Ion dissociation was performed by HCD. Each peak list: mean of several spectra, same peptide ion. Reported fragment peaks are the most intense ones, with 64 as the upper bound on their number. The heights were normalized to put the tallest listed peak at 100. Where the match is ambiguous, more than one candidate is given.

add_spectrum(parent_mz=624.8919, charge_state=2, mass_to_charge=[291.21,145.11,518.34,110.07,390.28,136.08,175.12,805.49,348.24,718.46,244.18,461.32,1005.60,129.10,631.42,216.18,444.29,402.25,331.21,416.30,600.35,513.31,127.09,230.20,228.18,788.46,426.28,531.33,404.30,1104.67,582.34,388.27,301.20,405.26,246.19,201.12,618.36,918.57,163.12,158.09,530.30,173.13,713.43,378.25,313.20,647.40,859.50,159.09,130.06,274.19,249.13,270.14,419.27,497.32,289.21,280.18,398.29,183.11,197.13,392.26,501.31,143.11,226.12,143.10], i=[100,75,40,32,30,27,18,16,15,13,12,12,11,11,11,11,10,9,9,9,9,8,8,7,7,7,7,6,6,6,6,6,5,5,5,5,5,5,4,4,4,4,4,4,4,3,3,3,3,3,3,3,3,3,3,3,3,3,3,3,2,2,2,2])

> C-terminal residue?
Lysine (K)

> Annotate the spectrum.
291.21 y1+ +K(itraq4), 390.28 y2+ +V, 461.32 y3+ +A, 518.34 y4+ +G, 631.42 y5+ +I, 718.46 y6+ +S, 805.49 y7+ +S, 918.57 y8+ +L, 1005.60 y9+ +S, 244.18 b1+ +(itraq4)-V, 331.21 b2+ +S, 444.29 b3+ +L, 531.33 b4+ +S, 618.36 b5+ +S, 788.46 b7+ +IG, 859.50 b8+ +A, 274.19 y1-NH3+, 501.31 y4-NH3+, 313.20 b2-H2O+, 426.28 b3-H2O+, 513.31 b4-H2O+, 600.35 b5-H2O+, 713.43 b6-H2O+, 216.18 a1+, 416.30 a3+, 173.13 SL-CO internal, 183.11 SL-H2O internal, 201.12 SL internal, 145.11 tag ion

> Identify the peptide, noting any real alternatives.
(itraq4)-VSLSSIGAVK(itraq4) (confidence 0.99)